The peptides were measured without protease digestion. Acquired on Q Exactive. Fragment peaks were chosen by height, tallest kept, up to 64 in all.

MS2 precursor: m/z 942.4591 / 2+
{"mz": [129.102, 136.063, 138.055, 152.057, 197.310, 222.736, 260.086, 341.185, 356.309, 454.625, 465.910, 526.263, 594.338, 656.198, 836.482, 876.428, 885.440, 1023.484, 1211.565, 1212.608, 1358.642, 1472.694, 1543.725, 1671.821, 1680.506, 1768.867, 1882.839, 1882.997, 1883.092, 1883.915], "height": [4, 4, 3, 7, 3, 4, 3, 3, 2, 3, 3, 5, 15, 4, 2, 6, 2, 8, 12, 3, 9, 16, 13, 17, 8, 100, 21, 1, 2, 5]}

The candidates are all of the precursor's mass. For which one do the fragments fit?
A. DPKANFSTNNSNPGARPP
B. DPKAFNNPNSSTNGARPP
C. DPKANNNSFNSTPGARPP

Choice A (DPKANFSTNNSNPGARPP). Matching the b and y ions to the spectrum gives 10 for A, 6 for B and 8 for C.

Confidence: probable, 90%
Assigned peaks:
mz,ion
594.338,y6
1023.484,y10
1211.565,y12
1358.642,y13
1472.694,y14
1543.725,y15
1671.821,y16
341.185,b3
526.263,b5
1768.867,b17
876.428,y17-NH3++